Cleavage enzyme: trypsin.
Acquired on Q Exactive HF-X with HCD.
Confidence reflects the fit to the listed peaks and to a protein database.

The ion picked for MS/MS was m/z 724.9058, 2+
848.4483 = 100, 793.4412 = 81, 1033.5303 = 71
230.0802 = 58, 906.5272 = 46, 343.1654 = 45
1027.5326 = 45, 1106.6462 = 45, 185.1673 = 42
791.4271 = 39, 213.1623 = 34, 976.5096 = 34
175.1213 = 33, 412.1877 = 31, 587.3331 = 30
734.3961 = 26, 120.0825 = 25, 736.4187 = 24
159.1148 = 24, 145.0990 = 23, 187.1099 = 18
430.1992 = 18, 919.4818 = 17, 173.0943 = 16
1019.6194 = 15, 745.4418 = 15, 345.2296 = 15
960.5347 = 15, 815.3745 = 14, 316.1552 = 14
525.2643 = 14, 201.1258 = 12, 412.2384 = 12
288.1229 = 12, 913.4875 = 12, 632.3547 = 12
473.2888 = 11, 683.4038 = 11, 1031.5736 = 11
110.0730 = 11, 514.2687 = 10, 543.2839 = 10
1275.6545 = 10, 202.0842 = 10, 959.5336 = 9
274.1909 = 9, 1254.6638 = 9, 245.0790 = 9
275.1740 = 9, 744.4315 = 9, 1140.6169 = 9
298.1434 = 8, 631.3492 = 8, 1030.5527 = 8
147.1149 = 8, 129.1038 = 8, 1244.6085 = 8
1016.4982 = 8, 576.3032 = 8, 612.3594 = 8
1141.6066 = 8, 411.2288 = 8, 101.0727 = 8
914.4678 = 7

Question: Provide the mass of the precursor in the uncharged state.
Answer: 1447.797 Da. Working: subtract the proton mass 1.00728 from the m/z, then multiply by 2.

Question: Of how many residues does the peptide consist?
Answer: 14 amino acid residues.

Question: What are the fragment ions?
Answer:
y1 +K 147.1149
y3 +GA 275.1740
y4 +H 412.2384
y7 +PNL 736.4187
y8 +G 793.4412
y9 +L 906.5272
y10 +L 1019.6194
y11 +S 1106.6462
b2 +ND 230.0802
b3 +I 343.1654
b4 +S 430.1992
b5 +L 543.2839
y1-18 129.1038
y2-17 201.1258
b4-18 412.1877
a2 202.0842
int. DIS-18 298.1434
int. DIS 316.1552
immonium H 110.0730

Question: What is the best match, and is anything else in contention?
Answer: NDISLLGPNLHGAK, near certain, 99%
Likely also present: IVVYHATENLGGAGGFNQAVR, 3+, precursor 725.05. Ions: y1 175.1213, b2 213.1623, y2 274.1909, y3 345.2296, y4 473.2888, y5 587.3331, b5 612.3594, y7 791.4271, y8 848.4483, b8 913.4875, y9 919.4818, y10 976.5096, b9 1027.5326, y11 1033.5303, b10 1140.6169, b12 1254.6638